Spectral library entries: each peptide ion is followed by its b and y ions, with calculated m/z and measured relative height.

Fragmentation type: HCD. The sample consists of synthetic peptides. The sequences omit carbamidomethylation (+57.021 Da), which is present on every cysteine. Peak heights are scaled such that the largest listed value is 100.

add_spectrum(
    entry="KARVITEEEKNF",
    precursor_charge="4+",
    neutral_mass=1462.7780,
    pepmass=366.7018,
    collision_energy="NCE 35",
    Mz=[166.086, 178.624, 228.158, 280.129, 284.700, 335.224, 356.240, 399.745, 408.224, 422.223, 464.267, 528.788, 537.267, 568.393, 669.441, 798.483, 927.526, 1056.568],
    intensity=[100, 7, 27, 13, 33, 30, 10, 27, 23, 17, 13, 7, 7, 13, 3, 10, 7, 10],
    assignment=["y1", "b3++", "b4++", "y2", "b5++", "b6++", "b3", "b7++", "y3", "y10+++", "b8++", "b9++", "y4", "b5", "b6", "b7", "b8", "b9"]
)

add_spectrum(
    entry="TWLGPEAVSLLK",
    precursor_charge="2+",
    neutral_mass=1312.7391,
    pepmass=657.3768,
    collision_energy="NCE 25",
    Mz=[147.113, 260.197, 288.134, 401.218, 428.761, 457.271, 458.240, 460.313, 513.813, 559.381, 606.853, 630.419, 856.514, 913.535, 1026.619],
    intensity=[2, 1, 100, 17, 7, 2, 7, 4, 9, 2, 3, 2, 22, 65, 60],
    assignment=["y1", "y2", "b2", "b3", "y8++", "y9++", "b4", "y4", "y10++", "y5", "y11++", "y6", "y8", "y9", "y10"]
)

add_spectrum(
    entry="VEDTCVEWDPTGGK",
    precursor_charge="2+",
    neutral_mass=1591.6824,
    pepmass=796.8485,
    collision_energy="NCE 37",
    Mz=[147.113, 204.134, 229.118, 261.156, 344.145, 362.203, 445.193, 459.256, 574.283, 605.224, 760.362, 889.405, 988.473, 1148.504, 1249.552, 1364.579],
    intensity=[3, 4, 20, 20, 10, 11, 4, 100, 15, 3, 10, 10, 5, 2, 1, 2],
    assignment=["y1", "y2", "b2", "y3", "b3", "y4", "b4", "y5", "y6", "b5", "y7", "y8", "y9", "y10", "y11", "y12"]
)

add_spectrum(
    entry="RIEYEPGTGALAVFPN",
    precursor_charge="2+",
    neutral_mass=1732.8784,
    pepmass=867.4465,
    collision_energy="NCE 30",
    Mz=[133.061, 230.114, 377.182, 399.235, 473.735, 502.246, 537.764, 562.298, 594.306, 629.825, 679.359, 691.341, 752.893, 801.420, 946.463, 1003.484, 1074.521, 1187.605, 1258.643, 1357.711, 1504.779],
    intensity=[5, 100, 41, 3, 1, 10, 36, 3, 29, 27, 5, 25, 2, 2, 3, 4, 29, 10, 23, 35, 34],
    assignment=["y1", "y2", "y3", "b3", "b8++", "b9++", "b10++", "b4", "b11++", "b12++", "b13++", "b5", "b14++", "b15++", "b8", "b9", "b10", "b11", "b12", "b13", "b14"]
)

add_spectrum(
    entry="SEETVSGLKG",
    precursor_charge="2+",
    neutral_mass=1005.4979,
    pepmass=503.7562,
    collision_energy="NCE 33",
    Mz=[204.134, 217.082, 317.218, 346.124, 374.240, 447.172, 461.272, 560.340, 661.388, 790.430, 919.473],
    intensity=[46, 100, 8, 14, 21, 7, 68, 31, 60, 90, 4],
    assignment=["y2", "b2", "y3", "b3", "y4", "b4", "y5", "y6", "y7", "y8", "y9"]
)

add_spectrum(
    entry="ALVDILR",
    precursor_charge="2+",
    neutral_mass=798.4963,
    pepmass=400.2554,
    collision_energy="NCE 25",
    Mz=[175.119, 185.128, 284.197, 288.203, 308.195, 364.737, 401.287, 516.314, 615.382, 728.466],
    intensity=[4, 34, 2, 3, 4, 2, 18, 51, 100, 3],
    assignment=["y1", "b2", "b3", "y2", "y5++", "y6++", "y3", "y4", "y5", "y6"]
)

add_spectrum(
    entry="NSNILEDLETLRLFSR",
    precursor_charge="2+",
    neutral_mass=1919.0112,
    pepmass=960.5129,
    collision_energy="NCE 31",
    Mz=[175.119, 202.082, 316.125, 429.209, 567.835, 625.349, 1134.663],
    intensity=[25, 25, 12, 25, 100, 25, 12],
    assignment=["y1", "b2", "b3", "b4", "y9++", "y10++", "y9"]
)